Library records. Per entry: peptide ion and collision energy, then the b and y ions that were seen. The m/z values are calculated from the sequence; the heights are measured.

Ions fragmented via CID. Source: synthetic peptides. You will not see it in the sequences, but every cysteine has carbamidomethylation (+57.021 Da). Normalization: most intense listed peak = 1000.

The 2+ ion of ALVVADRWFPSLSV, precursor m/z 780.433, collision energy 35
1058.578 [1000] = b9
502.287 [560] = y5
721.893 [240] = b13++
678.377 [200] = b12++
649.356 [150] = y6
911.510 [130] = b8
621.835 [50] = b11++
744.914 [40] = y13++
1355.747 [40] = b12
578.319 [30] = b10++
725.430 [30] = b7
318.202 [20] = y3
688.372 [20] = y12++
835.435 [20] = y7
991.536 [20] = y8
1106.563 [20] = y9
1177.600 [20] = y10
1242.663 [20] = b11
529.793 [10] = b9++

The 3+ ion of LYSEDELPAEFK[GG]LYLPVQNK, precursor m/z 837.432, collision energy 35
1117.571 [1000] = y18++
585.336 [250] = y5
1009.533 [170] = y16++
698.420 [100] = y6
861.483 [100] = y7
974.567 [70] = y8
963.480 [60] = b15++
1074.055 [60] = y17++
887.499 [50] = y14++
850.383 [40] = b7
952.020 [40] = y15++
1199.102 [40] = y19++
277.155 [30] = b2
608.256 [20] = b5
608.856 [20] = y9++
682.390 [20] = y10++
737.299 [20] = b6
746.912 [20] = y11++
1147.515 [20] = b10
1649.806 [20] = b13
364.187 [10] = b3
389.214 [10] = y3
782.430 [10] = y12++
825.406 [10] = b13++
906.938 [10] = b14++
1018.473 [10] = b9

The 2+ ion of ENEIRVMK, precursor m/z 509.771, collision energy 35
872.429 [1000] = b7
445.250 [818] = y7++
388.228 [455] = y6++
646.407 [455] = y5
533.323 [273] = y4
741.389 [273] = b6
775.449 [273] = y6
889.492 [273] = y7
278.153 [182] = y2
323.707 [182] = y5++
377.222 [182] = y3
486.219 [182] = b4
147.113 [91] = y1
373.135 [91] = b3
436.718 [91] = b7++

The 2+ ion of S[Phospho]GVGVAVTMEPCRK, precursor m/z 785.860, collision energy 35
702.360 [1000] = y13++
560.297 [930] = y4
624.315 [930] = y11++
921.428 [790] = y7
1091.534 [600] = y9
689.340 [360] = y5
1020.497 [330] = y8
673.850 [260] = y12++
820.380 [260] = y6
546.270 [150] = y9++
324.096 [110] = b3
595.805 [110] = y10++
1247.624 [90] = y11
381.117 [70] = b4
1011.422 [60] = b10
480.185 [50] = b5
303.214 [30] = y2
510.752 [30] = y8++
650.291 [30] = b7
1424.606 [30] = b13
461.218 [20] = y7++
463.245 [20] = y3
551.223 [20] = b6
712.807 [20] = b13++
751.339 [20] = b8
1190.602 [20] = y10

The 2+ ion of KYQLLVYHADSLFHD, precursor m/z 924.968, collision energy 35
858.449 [1000] = b14++
1104.474 [200] = y9
1203.543 [160] = y10
860.920 [150] = y14++
745.461 [130] = b6
941.411 [130] = y8
908.524 [110] = b7
804.352 [100] = y7
1231.647 [80] = b10
1578.832 [80] = b13
618.288 [70] = y5
646.392 [60] = b5
779.388 [60] = y13++
1045.583 [60] = b8
1316.627 [60] = y11
733.315 [50] = y6
789.919 [50] = b13++
1431.763 [50] = b12
658.817 [40] = y11++
716.385 [40] = b12++
292.166 [30] = b2
418.172 [30] = y3
533.308 [30] = b4
659.843 [30] = b11++
1116.620 [30] = b9
1429.711 [30] = y12
271.104 [20] = y2
402.680 [20] = y7++
454.766 [20] = b7++
471.209 [20] = y8++
531.256 [20] = y4
715.359 [20] = y12++
1318.679 [20] = b11
523.295 [10] = b8++
552.741 [10] = y9++
558.814 [10] = b9++

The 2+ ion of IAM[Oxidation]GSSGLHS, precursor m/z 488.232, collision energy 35
476.217 [1000] = b5
396.171 [550] = y8++
431.690 [360] = y9++
435.711 [330] = b9++
644.300 [330] = y7
791.335 [260] = y8
413.214 [90] = y4
862.372 [80] = y9
185.128 [70] = b2
500.246 [70] = y5
587.278 [70] = y6
332.164 [60] = b3
356.193 [30] = y3
389.185 [30] = b4
870.414 [30] = b9
243.109 [20] = y2
563.249 [20] = b6
733.355 [20] = b8
322.654 [10] = y7++
620.271 [10] = b7

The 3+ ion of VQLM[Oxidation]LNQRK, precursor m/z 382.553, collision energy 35
459.763 [1000] = y7++
523.792 [210] = y8++
228.134 [100] = b2
403.221 [50] = y6++

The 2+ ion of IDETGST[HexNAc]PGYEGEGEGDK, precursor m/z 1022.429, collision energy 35
1137.469 [1000] = y11
691.289 [100] = y7
820.332 [90] = y8
1004.442 [90] = b8
505.225 [40] = y5
459.209 [30] = b4
603.262 [30] = b6
983.395 [30] = y9
1040.417 [30] = y10
516.230 [20] = b5
1441.597 [20] = y12
1585.650 [20] = y14
319.161 [10] = y3
965.887 [10] = y17++

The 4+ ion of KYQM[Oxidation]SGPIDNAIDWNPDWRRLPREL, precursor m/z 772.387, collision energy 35
546.627 [1000] = y12+++
986.815 [975] = y24+++
819.437 [675] = y12++
876.950 [525] = y13++
933.492 [525] = y14++
684.357 [500] = y16+++
840.763 [500] = y21+++
890.768 [500] = b22+++
563.336 [475] = y8++
811.752 [400] = y20+++
1026.032 [325] = y16++
792.745 [275] = y19+++
932.461 [250] = y23+++
375.893 [225] = y8+++
611.282 [225] = b11++
1036.477 [225] = b9
722.699 [175] = y17+++
889.775 [175] = y22+++
921.450 [175] = b8
969.011 [175] = y15++
669.375 [150] = y10++
711.313 [150] = b6
1083.546 [150] = y17++
622.664 [125] = y14+++
820.722 [125] = b20+++
646.343 [100] = y15+++
726.397 [100] = y11++
1449.668 [100] = b13
292.166 [75] = b2
446.586 [75] = y10+++
584.969 [75] = y13+++
627.382 [75] = y5
981.439 [75] = b17++
1074.478 [75] = b18++
1221.557 [75] = b11
514.298 [50] = y4
567.260 [50] = b4
575.763 [50] = b10++
654.292 [50] = b5
760.394 [50] = y18+++
1188.614 [50] = y19++
1260.641 [50] = y21++
420.224 [25] = b3
484.600 [25] = y11+++
923.925 [25] = b16++
1140.088 [25] = y18++
1334.641 [25] = b12